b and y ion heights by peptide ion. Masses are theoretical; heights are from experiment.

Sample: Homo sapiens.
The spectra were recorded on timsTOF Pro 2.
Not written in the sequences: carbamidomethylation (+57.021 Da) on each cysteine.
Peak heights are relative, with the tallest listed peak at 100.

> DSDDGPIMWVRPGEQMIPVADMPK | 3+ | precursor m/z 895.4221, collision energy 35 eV
(375.206 46.9) y3, (379.199 57.5) y7++, (433.120 47.8) b4, (490.142 22.1) b5,
(587.194 28.3) b6, (636.788 48.7) b11++, (700.278 46.9) b7, (706.849 62.0) y13++,
(757.391 44.2) y7, (784.900 41.6) y14++, (831.319 48.7) b8, (834.434 62.8) y15++,
(870.475 8.9) y8, (907.895 20.3) b16++, (927.474 100.0) y16++, (964.438 18.6) b17++,
(992.994 38.1) y17++, (1017.398 8.9) b9, (1062.498 36.3) b19++, (1098.062 12.4) y19++,
(1129.574 9.7) y10, (1241.600 23.0) y22++

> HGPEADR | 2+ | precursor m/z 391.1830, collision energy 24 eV
(290.146 32.4) y2, (361.183 25.0) y3, (421.183 18.0) b4, (490.226 14.5) y4,
(492.220 31.6) b5, (587.278 52.6) y5, (607.247 10.5) b6, (644.300 100.0) y6

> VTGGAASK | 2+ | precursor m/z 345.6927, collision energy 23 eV
(234.145 42.7) y2, (305.182 69.1) y3, (433.241 98.5) y5, (490.262 75.0) y6,
(544.273 42.7) b7, (591.310 100.0) y7

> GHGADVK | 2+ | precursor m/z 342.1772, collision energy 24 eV
(195.088 61.1) b2, (246.181 97.2) y2, (252.109 45.8) b3, (323.146 90.3) b4,
(361.208 79.2) y3, (438.173 100.0) b5, (489.267 80.6) y5, (537.242 13.9) b6

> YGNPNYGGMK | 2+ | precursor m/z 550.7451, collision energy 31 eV
(221.092 27.3) b2, (278.153 16.0) y2, (335.135 28.3) b3, (335.175 29.4) y3,
(392.196 36.1) y4, (432.188 58.7) b4, (546.231 11.3) b5, (555.260 47.4) y5,
(669.302 36.6) y6, (709.294 10.8) b6, (766.355 100.0) y7, (880.398 41.2) y8,
(937.420 26.8) y9

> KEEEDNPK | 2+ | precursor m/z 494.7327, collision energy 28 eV
(244.166 66.7) y2, (358.208 32.2) y3, (473.235 33.3) y4, (602.278 47.6) y5,
(631.257 48.8) b5, (731.321 42.8) y6, (745.300 42.8) b6, (842.353 13.1) b7,
(860.363 100.0) y7

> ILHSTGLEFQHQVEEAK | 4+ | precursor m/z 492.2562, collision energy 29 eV
(276.661 82.4) b5++, (288.155 69.1) y5++, (347.193 82.4) y3, (352.185 55.9) y6++,
(364.234 14.7) b3, (420.714 72.1) y7++, (451.266 100.0) b4, (476.235 41.2) y4,
(558.278 69.1) y9++, (575.304 14.7) y5, (609.336 72.1) b6, (622.799 82.4) y10++,
(679.341 35.3) y11++, (696.357 89.7) b12++, (703.362 14.7) y6, (722.420 63.2) b7,
(801.892 57.4) y14++, (840.421 55.9) y7, (851.462 61.8) b8, (870.421 73.5) y15++

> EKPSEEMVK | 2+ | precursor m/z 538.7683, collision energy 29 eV
(258.145 26.4) b2, (377.222 13.5) y3, (506.264 12.4) y4, (635.307 5.7) y5,
(700.315 21.2) b6, (722.339 22.8) y6, (819.392 100.0) y7, (947.487 6.2) y8

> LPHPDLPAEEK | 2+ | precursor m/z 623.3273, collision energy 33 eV
(211.144 24.0) b2, (276.155 41.4) y2, (348.203 100.0) b3, (405.198 32.7) y3,
(476.235 23.1) y4, (560.283 9.6) b5, (573.288 50.0) y5, (673.367 10.6) b6,
(686.372 32.7) y6, (770.420 11.5) b7, (801.399 24.0) y7, (841.457 9.6) b8,
(898.452 59.6) y8, (970.499 21.2) b9, (1099.542 22.1) b10